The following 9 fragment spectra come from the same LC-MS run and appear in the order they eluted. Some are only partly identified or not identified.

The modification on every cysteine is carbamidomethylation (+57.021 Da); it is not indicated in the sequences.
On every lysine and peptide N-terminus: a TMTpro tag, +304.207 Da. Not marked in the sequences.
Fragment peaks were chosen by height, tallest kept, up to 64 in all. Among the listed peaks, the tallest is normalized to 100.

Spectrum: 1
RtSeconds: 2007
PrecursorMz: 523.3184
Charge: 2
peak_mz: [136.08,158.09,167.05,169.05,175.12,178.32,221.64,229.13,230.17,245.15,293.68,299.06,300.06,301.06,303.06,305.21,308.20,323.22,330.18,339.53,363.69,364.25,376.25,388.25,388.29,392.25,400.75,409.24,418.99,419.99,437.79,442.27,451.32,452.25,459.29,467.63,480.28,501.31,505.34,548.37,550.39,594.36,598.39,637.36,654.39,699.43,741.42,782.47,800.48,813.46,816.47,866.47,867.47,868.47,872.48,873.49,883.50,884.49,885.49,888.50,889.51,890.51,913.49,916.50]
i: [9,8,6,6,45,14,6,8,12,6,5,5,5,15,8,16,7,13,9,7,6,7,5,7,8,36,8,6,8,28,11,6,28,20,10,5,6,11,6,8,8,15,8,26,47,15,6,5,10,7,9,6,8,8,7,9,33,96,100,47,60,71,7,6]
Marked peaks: 175.12 [y1] | 654.39 [y6] | 392.25 [b1] | 158.09 [y1-NH3] | 637.36 [y6-NH3] | 364.25 [a1] | 305.21 [intact tag]
Best hit: SPLTAPR
Probability correct: 60%
Next best: none of these (confidence 40%)

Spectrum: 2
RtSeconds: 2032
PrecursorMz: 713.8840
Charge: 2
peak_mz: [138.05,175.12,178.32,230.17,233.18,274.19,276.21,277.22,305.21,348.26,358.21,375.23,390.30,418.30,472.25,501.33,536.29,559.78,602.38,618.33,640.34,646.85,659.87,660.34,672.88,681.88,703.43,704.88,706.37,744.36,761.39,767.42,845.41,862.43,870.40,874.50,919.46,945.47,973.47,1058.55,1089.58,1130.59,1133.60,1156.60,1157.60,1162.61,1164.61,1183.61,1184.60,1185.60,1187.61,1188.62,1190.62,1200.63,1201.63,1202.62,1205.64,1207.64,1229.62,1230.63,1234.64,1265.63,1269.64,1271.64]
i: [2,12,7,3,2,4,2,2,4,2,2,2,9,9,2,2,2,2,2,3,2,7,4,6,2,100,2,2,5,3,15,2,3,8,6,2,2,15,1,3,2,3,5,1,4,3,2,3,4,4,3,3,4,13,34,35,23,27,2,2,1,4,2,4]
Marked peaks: 175.12 [y1] | 274.19 [y2] | 375.23 [y3] | 660.34 [y6] | 761.39 [y7] | 862.43 [y8] | 418.30 [b1] | 767.42 [b4] | 358.21 [y3-NH3] | 472.25 [y4-NH3] | 744.36 [y7-NH3] | 845.41 [y8-NH3] | 945.47 [y9-CH4SO] | 501.33 [b2-CH4SO] | 602.38 [b3-CH4SO] | 703.43 [b4-CH4SO] | 874.50 [b6-CH4SO] | 1089.58 [b8-CH4SO] | 1234.64 [b9-H2O] | 390.30 [a1] | 681.88 [precursor-CH4SO 2+] | 704.88 [precursor-H2O 2+] | 305.21 [intact tag]
Best hit: LM(+15.99)TTGNNTVR
Probability correct: 99%
Formula: C52[13C]7H104N16[15N]2O20S
Cleavages seen: 7 of 9
Stretches of unproven order: G5-N7

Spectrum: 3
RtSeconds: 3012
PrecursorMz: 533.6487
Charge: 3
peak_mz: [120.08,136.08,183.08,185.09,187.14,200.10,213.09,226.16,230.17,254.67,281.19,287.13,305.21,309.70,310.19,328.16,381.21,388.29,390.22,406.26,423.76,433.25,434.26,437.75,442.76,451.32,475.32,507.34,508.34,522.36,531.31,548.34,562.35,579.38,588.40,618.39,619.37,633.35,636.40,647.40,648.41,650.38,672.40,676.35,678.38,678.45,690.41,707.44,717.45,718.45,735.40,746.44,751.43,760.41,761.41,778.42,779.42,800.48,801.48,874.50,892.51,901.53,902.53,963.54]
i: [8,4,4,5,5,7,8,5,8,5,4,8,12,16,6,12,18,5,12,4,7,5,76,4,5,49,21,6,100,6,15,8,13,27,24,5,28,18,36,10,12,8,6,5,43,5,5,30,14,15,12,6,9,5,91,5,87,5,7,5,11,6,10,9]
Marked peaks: 451.32 [y1] | 226.16 [y1 2+] | 508.34 [y2] | 254.67 [y2 2+] | 636.40 [y3] | 707.44 [y4] | 434.26 [b1] | 531.31 [b2] | 678.38 [b3] | 779.42 [b4] | 892.51 [b5] | 963.54 [b6] | 618.39 [y3-H2O] | 619.37 [y3-NH3] | 310.19 [y3-NH3 2+] | 690.41 [y4-NH3] | 761.41 [b4-H2O] | 874.50 [b5-H2O] | 406.26 [a1] | 650.38 [a3] | 751.43 [a4] | 200.10 [int(AQ)] | 120.08 [imm F] | 305.21 [intact tag]
Best hit: EPFTIAQGK
Probability correct: 99%
Formula: C61[13C]14H121N13[15N]4O20
Cleavages seen: 8 of 8
Stretches of unproven order: none

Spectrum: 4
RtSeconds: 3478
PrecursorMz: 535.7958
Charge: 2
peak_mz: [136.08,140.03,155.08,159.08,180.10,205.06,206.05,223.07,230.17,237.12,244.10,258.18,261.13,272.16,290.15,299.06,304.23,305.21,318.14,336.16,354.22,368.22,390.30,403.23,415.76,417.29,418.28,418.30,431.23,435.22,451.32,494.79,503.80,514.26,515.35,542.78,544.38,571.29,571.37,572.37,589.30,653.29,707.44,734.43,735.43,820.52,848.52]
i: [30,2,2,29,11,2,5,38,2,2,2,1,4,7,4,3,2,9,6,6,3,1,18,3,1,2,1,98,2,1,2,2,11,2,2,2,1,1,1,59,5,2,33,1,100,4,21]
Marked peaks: 223.07 [y2] | 336.16 [y3] | 653.29 [y6] | 418.30 [b1] | 515.35 [b2] | 572.37 [b3] | 735.43 [b4] | 848.52 [b5] | 159.08 [y2-CH4SO] | 205.06 [y2-H2O] | 272.16 [y3-CH4SO] | 435.22 [y4-CH4SO] | 589.30 [y6-CH4SO] | 390.30 [a1] | 544.38 [a3] | 707.44 [a4] | 820.52 [a5] | 503.80 [precursor-CH4SO 2+] | 155.08 [int(PG)] | 261.13 [int(LM(+15.99))] | 318.14 [int(PGY)] | 431.23 [int(PGYL)] | 136.08 [imm Y] | 305.21 [intact tag]
Best hit: LPGYLM(+15.99)G
Probability correct: 98%
Formula: C43[13C]7H80N8[15N]2O13S
Cleavages seen: 5 of 6
Stretches of unproven order: M6-G7

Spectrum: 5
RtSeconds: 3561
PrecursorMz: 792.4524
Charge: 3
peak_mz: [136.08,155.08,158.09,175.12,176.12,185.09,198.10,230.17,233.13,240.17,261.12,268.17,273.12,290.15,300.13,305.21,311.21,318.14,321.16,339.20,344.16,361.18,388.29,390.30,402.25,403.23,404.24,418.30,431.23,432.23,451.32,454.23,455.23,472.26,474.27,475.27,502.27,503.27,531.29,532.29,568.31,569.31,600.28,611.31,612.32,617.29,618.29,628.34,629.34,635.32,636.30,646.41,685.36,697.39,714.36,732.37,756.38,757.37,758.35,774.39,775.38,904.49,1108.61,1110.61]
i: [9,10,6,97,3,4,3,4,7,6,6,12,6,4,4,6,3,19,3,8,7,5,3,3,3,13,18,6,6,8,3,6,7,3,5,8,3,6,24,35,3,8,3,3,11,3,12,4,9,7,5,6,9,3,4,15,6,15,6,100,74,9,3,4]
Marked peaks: 175.12 [y1] | 402.25 [y3] | 531.29 [y4] | 904.49 [y7] | 418.30 [b1] | 646.41 [b3] | 158.09 [y1-NH3] | 390.30 [a1] | 617.29 [int(PLYEN)] | 136.08 [imm Y] | 305.21 [intact tag]
Best hit: LLDYTEKPLYENLR
Probability correct: 90%
Formula: C97[13C]14H177N21[15N]4O31
Cleavages seen: 6 of 13
Stretches of unproven order: L2-D3, Y4-K7, P8-Y10, N12-L13

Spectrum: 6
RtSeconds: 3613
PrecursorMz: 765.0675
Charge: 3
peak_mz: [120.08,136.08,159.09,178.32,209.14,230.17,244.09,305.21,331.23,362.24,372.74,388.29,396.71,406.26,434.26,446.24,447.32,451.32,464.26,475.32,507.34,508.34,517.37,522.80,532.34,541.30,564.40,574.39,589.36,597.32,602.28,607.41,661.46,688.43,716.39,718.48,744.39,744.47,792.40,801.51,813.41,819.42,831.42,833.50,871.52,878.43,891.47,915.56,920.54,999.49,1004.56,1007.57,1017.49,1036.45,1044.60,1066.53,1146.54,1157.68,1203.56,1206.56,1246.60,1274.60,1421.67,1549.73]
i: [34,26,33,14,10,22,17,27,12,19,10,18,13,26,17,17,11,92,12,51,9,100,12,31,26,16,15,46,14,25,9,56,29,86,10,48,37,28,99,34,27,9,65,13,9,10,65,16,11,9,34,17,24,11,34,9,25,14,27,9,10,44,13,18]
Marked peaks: 451.32 [y1] | 508.34 [y2] | 607.41 [y3] | 744.47 [y4] | 372.74 [y4 2+] | 434.26 [b1] | 597.32 [b2] | 744.39 [b3] | 831.42 [b4] | 1017.49 [b5] | 1146.54 [b6] | 1203.56 [b7] | 1274.60 [b8] | 1421.67 [b9] | 1549.73 [b10] | 813.41 [b4-H2O] | 999.49 [b5-H2O] | 406.26 [a1] | 716.39 [a3] | 1246.60 [a8] | 120.08 [imm F] | 136.08 [imm Y] | 159.09 [imm W] | 305.21 [intact tag]
Best hit: EYFSWEGAFQHVGK
Probability correct: 99%
Formula: C96[13C]14H155N21[15N]4O28
Cleavages seen: 13 of 13
Stretches of unproven order: none

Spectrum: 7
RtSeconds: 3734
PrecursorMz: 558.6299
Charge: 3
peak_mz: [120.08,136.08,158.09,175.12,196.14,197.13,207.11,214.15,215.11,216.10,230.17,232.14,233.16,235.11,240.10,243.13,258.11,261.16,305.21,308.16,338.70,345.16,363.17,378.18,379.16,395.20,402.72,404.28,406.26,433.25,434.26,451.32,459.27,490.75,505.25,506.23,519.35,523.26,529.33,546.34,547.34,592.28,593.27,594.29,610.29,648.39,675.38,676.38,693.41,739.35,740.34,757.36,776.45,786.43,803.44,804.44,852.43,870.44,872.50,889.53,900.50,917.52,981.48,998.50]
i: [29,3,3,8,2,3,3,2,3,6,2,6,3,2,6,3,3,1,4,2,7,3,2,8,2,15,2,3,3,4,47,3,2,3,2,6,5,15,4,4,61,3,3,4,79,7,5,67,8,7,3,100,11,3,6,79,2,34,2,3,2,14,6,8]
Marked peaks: 175.12 [y1] | 232.14 [y2] | 395.20 [y3] | 523.26 [y4] | 610.29 [y5] | 757.36 [y6] | 870.44 [y7] | 998.50 [y8] | 434.26 [b1] | 547.34 [b2] | 676.38 [b3] | 804.44 [b4] | 917.52 [b5] | 158.09 [y1-NH3] | 215.11 [y2-NH3] | 378.18 [y3-NH3] | 505.25 [y4-H2O] | 506.23 [y4-NH3] | 592.28 [y5-H2O] | 593.27 [y5-NH3] | 739.35 [y6-H2O] | 740.34 [y6-NH3] | 852.43 [y7-H2O] | 981.48 [y8-NH3] | 490.75 [y8-H2O 2+] | 529.33 [b2-H2O] | 786.43 [b4-H2O] | 900.50 [b5-NH3] | 406.26 [a1] | 519.35 [a2] | 648.39 [a3] | 776.45 [a4] | 889.53 [a5] | 207.11 [int(FS-CO)] | 216.10 [int(SQ)] | 233.16 [int(LF-CO)] | 235.11 [int(FS)] | 240.10 [int(EQ-H2O)] | 243.13 [int(LE)] | 258.11 [int(EQ)] | 261.16 [int(LF)] | 345.16 [int(FSQ-H2O)] | 363.17 [int(FSQ)] | 379.16 [int(SQY)] | 120.08 [imm F] | 136.08 [imm Y] | 305.21 [intact tag]
Best hit: ELEQLFSQYGR
Probability correct: 99%
Formula: C69[13C]7H117N17[15N]2O23
Cleavages seen: 10 of 10
Stretches of unproven order: none

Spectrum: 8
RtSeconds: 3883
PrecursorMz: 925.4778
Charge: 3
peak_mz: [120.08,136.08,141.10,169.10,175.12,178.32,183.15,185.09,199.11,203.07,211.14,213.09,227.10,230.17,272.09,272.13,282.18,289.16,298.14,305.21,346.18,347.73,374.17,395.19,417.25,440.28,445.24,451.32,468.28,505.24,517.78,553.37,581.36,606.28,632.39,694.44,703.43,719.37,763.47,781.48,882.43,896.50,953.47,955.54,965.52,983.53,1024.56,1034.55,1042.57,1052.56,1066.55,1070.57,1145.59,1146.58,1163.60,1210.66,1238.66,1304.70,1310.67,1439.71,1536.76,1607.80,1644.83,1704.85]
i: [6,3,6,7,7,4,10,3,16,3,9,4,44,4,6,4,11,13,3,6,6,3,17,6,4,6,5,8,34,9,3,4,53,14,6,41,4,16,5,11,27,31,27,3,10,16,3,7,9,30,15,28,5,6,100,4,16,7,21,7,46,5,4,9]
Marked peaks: 175.12 [y1] | 289.16 [y2] | 505.24 [y4] | 606.28 [y5] | 719.37 [y6] | 882.43 [y7] | 953.47 [y8] | 1066.55 [y9] | 1163.60 [y10] | 1310.67 [y11] | 1439.71 [y12] | 1536.76 [y13] | 1607.80 [y14] | 1704.85 [y15] | 468.28 [b1] | 581.36 [b2] | 694.44 [b3] | 781.48 [b4] | 896.50 [b5] | 983.53 [b6] | 1070.57 [b7] | 1238.66 [b9] | 272.13 [y2-NH3] | 1145.59 [y10-H2O] | 1146.58 [y10-NH3] | 763.47 [b4-H2O] | 965.52 [b6-H2O] | 1052.56 [b7-H2O] | 440.28 [a1] | 553.37 [a2] | 955.54 [a6] | 1042.57 [a7] | 1210.66 [a9] | 141.10 [int(PA-CO)] | 169.10 [int(PA)] | 183.15 [int(PL-CO)] | 185.09 [int(SP)] | 199.11 [int(PE-CO)] | 203.07 [int(SD)] | 211.14 [int(PL)] | 227.10 [int(PE)] | 282.18 [int(PLA)] | 298.14 [int(APE)] | 374.17 [int(PEF)] | 395.19 [int(PAPE)] | 445.24 [int(PLAY)] | 120.08 [imm F] | 136.08 [imm Y] | 305.21 [intact tag]
Best hit: YILSDSSPAPEFPLAYLTSENR
Probability correct: 99%
Formula: C120[13C]7H193N27[15N]2O40
Cleavages seen: 20 of 21
Stretches of unproven order: S19-E20

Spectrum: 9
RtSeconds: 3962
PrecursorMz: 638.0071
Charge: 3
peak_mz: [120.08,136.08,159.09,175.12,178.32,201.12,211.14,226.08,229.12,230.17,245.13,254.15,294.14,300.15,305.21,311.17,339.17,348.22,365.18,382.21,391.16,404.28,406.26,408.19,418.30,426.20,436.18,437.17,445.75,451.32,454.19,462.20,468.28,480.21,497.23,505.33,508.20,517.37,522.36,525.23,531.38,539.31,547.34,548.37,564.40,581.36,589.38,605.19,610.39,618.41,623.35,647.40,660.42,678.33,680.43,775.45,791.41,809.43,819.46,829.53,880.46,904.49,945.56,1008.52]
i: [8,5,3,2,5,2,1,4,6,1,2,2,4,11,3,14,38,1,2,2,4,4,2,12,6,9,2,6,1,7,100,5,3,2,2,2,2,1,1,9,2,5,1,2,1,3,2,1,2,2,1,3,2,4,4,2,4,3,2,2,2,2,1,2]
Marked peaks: 175.12 [y1] | 623.35 [y5] | 809.43 [y6] | 880.46 [y7] | 1008.52 [y8] | 678.33 [b3] | 791.41 [b4] | 904.49 [b5] | 406.26 [a1] | 120.08 [imm F] | 159.09 [imm W] | 305.21 [intact tag]
Best hit: EEDLLQAWSTFIR
Probability correct: 90%
Formula: C81[13C]7H135N19[15N]2O26
Cleavages seen: 7 of 12
Stretches of unproven order: E1-D3, S9-I12

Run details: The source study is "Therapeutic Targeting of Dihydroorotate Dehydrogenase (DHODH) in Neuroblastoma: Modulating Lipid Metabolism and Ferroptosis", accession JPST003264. Material from Homo sapiens was analysed. Cells lysed in SDC/SLS phase-transfer buffer, reduced, alkylated, Lys-C/trypsin digested, TMTpro 18-plex labelled, pooled, high-pH reversed-phase fractionated into 8 fractions; nano-LC C18 50 min gradient, Orbitrap Fusion Lumos DDA HCD MS2. Conditions of this sample: strain: SK-N-BE(2)C; material: cells; medium: DMEM with 10% fetal bovine serum; mixed conditions: Regorafenib vs DMSO vehicle, DHODH shRNA knockdown vs LacZ control; fraction: fraction 7. The proteins had been digested by trypsin. The fragmentation method was HCD, and the measurements were made on Orbitrap Fusion Lumos.